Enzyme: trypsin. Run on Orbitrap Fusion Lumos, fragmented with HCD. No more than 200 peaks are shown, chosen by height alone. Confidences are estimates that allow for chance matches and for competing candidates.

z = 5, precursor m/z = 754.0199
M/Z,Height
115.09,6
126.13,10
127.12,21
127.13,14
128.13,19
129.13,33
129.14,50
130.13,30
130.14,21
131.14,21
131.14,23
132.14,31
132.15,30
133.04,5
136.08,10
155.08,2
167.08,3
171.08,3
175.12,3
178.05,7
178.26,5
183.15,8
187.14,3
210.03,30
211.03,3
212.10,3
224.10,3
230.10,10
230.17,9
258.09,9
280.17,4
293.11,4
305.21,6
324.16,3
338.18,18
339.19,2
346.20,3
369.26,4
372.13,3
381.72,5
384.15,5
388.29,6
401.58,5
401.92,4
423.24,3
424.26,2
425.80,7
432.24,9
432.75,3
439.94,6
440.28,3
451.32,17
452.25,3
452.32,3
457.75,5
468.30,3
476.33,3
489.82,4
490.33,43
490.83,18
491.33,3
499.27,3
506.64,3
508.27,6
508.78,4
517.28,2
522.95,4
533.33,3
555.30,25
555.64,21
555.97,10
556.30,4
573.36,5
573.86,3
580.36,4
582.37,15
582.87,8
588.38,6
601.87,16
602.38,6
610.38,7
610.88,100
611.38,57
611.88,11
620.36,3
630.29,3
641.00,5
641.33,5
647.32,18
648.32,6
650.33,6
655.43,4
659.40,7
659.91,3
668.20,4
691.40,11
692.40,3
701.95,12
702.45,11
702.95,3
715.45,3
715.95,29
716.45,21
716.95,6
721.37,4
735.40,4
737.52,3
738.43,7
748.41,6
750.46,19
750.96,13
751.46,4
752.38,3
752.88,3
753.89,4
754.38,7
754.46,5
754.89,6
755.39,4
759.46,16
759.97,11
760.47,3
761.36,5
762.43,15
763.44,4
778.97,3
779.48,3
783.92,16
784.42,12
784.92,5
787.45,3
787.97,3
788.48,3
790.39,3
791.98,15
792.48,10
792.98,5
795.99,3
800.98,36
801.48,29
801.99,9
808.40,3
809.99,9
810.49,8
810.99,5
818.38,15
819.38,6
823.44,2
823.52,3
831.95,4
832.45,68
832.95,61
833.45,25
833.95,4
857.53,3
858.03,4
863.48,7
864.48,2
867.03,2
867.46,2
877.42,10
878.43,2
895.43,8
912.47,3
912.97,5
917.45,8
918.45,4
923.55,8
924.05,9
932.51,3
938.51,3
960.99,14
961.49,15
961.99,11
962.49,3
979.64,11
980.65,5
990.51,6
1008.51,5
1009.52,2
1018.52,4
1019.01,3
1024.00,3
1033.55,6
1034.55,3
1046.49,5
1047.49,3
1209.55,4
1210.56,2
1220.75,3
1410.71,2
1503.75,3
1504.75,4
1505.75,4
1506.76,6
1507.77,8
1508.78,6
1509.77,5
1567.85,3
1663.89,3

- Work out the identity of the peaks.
  126.13: tag reporter | 127.12: tag reporter | 127.13: tag reporter | 128.13: tag reporter | 129.13: tag reporter | 129.14: tag reporter | 130.13: tag reporter | 130.14: tag reporter | 131.14: tag reporter | 131.14: tag reporter | 132.14: tag reporter | 132.15: tag reporter | 133.04: immonium C(cam) | 155.08: GP internal | 212.10: NP internal | 230.10: PC(cam)-28 internal | 258.09: PC(cam) internal | 305.21: tag ion | 369.26: b1(2+) | 372.13: NPC(cam) internal | 425.80: b2(2+) | 451.32: y1 | 452.25: PSGPI internal | 452.32: y1 M+1 | 490.33: b3(2+) | 490.83: b3(2+) M+1 | 491.33: b3(2+) M+2 | 522.95: y7(3+) | 555.30: y8(3+) | 555.64: y8(3+) M+1 | 555.97: y8(3+) M+2 | 556.30: y8(3+) M+3 | 573.36: b5-18(2+) | 573.86: b5-18(2+) M+1 | 582.37: b5(2+) | 582.87: b5(2+) M+1 | 588.38: y2 | 601.87: b6-18(2+) | 602.38: b6-18(2+) M+1 | 610.88: b6(2+) | 611.38: b6(2+) M+1 | 611.88: b6(2+) M+2 | 641.00: y10(3+) | 641.33: y10(3+) M+1 | 659.40: b7(2+) | 659.91: b7(2+) M+1 | 715.95: b8(2+) | 716.45: b8(2+) M+1 | 716.95: b8(2+) M+2 | 735.40: y6(2+) | 737.52: b1 | 748.41: y3 | 750.46: b9-18(2+) | 750.96: b9-18(2+) M+1 | 751.46: b9-18(2+) M+2 | 759.46: b9(2+) | 759.97: b9(2+) M+1 | 760.47: b9(2+) M+2 | 783.92: y7(2+) | 784.42: y7(2+) M+1 | 784.92: y7(2+) M+2 | 787.45: PPC(cam)K(tmtpro) internal | 800.98: b10-18(2+) | 801.48: b10-18(2+) M+1 | 801.99: b10-18(2+) M+2 | 809.99: b10(2+) | 810.49: b10(2+) M+1 | 810.99: b10(2+) M+2 | 823.44: y8-18(2+) | 832.45: y8(2+) | 832.95: y8(2+) M+1 | 833.45: y8(2+) M+2 | 833.95: y8(2+) M+3 | 857.53: b11-18(2+) | 858.03: b11-18(2+) M+1 | 912.47: y9(2+) | 912.97: y9(2+) M+1 | 923.55: b12(2+) | 924.05: b12(2+) M+1 | 960.99: y10(2+) | 961.49: y10(2+) M+1 | 961.99: y10(2+) M+2 | 962.49: y10(2+) M+3 | 979.64: b3 | 980.65: b3 M+1 | 1220.75: b6 | 1506.76: y21-17(2+) | 1663.89: y8

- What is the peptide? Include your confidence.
  (tmtpro)-K(tmtpro)LEPSGPISTINPC(cam)PPC(cam)K(tmtpro)EC(cam)HK(tmtpro)
Est. probability: 0.99
Other possibilities: none close
Probably mixed in: (tmtpro)-IDSAATSTYEVGNPPDYR, charge 3, m/z 754.04; its peaks: 175.12: y1 | 338.18: y2 | 533.33: b2 | 620.36: b3 | 647.32: y5 | 691.40: b4 | 761.36: y6 | 762.43: b5 | 818.38: y7 | 863.48: b6 | 917.45: y8 | 1046.49: y9 | 1209.55: y10